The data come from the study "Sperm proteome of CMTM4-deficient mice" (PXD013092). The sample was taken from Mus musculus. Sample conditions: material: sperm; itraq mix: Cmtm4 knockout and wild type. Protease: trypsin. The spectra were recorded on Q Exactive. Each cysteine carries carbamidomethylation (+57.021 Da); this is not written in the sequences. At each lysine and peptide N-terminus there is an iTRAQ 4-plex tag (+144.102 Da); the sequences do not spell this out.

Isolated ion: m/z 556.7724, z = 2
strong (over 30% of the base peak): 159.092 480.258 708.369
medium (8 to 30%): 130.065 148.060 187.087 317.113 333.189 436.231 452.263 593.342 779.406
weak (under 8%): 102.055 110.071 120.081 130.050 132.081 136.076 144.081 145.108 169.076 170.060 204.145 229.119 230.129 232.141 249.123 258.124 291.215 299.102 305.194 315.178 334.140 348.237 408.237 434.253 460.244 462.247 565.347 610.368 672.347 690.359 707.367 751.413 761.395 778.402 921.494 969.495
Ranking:
- STFLDAWE: confident, 99%
Theoretical neutral mass: 1111.5308 Da
Explained intensity: 79%
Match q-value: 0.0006
From protein: Aldo-keto reductase family 1 member B7 (Akr1b7, P21300)
Protein positions: 136-143
Organism: Mus musculus
Order not shown by the fragments: none
Assigned peaks: immonium E (102.06), immonium F (120.08), y1-H2O (130.05), intact tag (145.11), y1 (148.06), immonium W (159.09), a1 (204.15), internal LD (229.12), internal AW-CO (230.13), b1 (232.14), internal TF (249.12), internal AW (258.12), a2 (305.19), b2-H2O (315.18), b2 (333.19), y2 (334.14), a3 (452.26), b3-H2O (462.25), b3 (480.26), a4 (565.35), b4 (593.34), b5-H2O (690.36), b5 (708.37), a6 (751.41), b6-H2O (761.40), b6 (779.41)